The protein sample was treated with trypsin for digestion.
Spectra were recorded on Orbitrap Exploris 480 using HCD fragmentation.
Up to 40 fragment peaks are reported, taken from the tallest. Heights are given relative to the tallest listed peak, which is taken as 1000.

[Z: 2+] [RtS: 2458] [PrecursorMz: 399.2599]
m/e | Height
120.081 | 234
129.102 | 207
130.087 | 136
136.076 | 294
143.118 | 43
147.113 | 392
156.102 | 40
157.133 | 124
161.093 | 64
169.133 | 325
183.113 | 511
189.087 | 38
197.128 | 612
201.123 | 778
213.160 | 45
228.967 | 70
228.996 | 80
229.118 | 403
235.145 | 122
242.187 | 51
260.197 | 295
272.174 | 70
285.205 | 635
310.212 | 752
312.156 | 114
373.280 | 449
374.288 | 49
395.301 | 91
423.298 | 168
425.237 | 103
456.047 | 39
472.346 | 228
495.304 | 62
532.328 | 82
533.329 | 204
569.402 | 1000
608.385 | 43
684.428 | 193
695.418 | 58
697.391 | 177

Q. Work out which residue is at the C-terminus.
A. Residue: lysine (K).

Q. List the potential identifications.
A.
- LDPVLLK (firm, 99%)

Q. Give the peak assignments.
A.
y1	147.113
y2	260.197
y3	373.280
y4	472.346
y5	569.402
y5^2	285.205
y6	684.428
b2	229.118
b4	425.237
y1-H2O	129.102
y1-NH3	130.087
y2-H2O	242.187
a2	201.123
int(PV-CO)	169.133
int(PV)	197.128
int(VL)	213.160
int(PVL)	310.212
int(DPV)	312.156
int(PVLL)	423.298